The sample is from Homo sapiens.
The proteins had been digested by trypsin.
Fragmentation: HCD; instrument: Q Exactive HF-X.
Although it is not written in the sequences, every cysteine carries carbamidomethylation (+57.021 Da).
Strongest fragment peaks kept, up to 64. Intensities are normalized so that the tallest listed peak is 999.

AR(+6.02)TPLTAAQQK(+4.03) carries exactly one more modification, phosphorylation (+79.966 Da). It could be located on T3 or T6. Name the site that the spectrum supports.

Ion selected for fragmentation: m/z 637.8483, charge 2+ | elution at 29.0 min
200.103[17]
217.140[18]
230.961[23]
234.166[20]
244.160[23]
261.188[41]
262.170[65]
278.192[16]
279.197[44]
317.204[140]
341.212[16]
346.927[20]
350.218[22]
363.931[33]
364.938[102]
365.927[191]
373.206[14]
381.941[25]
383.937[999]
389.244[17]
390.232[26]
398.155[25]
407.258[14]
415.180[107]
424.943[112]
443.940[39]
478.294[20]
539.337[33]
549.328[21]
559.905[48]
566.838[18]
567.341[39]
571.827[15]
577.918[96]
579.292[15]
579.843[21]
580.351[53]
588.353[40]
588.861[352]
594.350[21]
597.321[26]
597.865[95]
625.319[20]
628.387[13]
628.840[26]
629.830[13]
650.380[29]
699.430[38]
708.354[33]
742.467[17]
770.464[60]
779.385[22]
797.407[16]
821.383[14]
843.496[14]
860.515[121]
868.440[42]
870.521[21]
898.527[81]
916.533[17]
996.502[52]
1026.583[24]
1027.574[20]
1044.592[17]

Assigned site T3: AR(+6.02)T(+79.97)PLTAAQQK(+4.03). What is seen for b3 at 415.180, y6 at 650.380 and y8 at 860.515 fits T3 and does not fit T6.

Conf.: 99%
Annotated peaks:
m/z 279.197: y2
m/z 407.258: y3
m/z 478.294: y4
m/z 549.328: y5
m/z 650.380: y6
m/z 860.515: y8
m/z 234.166: b2
m/z 415.180: b3
m/z 625.319: b5
m/z 797.407: b7
m/z 868.440: b8
m/z 996.502: b9
m/z 261.188: y2-H2O
m/z 262.170: y2-NH3
m/z 389.244: y3-H2O
m/z 390.232: y3-NH3
m/z 843.496: y8-NH3
m/z 217.140: b2-NH3
m/z 317.204: b3-H3PO4
m/z 398.155: b3-NH3
m/z 628.387: b6-H3PO4
m/z 708.354: b6-H2O
m/z 699.430: b7-H3PO4
m/z 779.385: b7-H2O
m/z 350.218: b7-H3PO4 2+
m/z 770.464: b8-H3PO4
m/z 898.527: b9-H3PO4
m/z 1026.583: b10-H3PO4
m/z 597.321: a5
m/z 588.861: prec-H3PO4 2+
m/z 628.840: prec-H2O 2+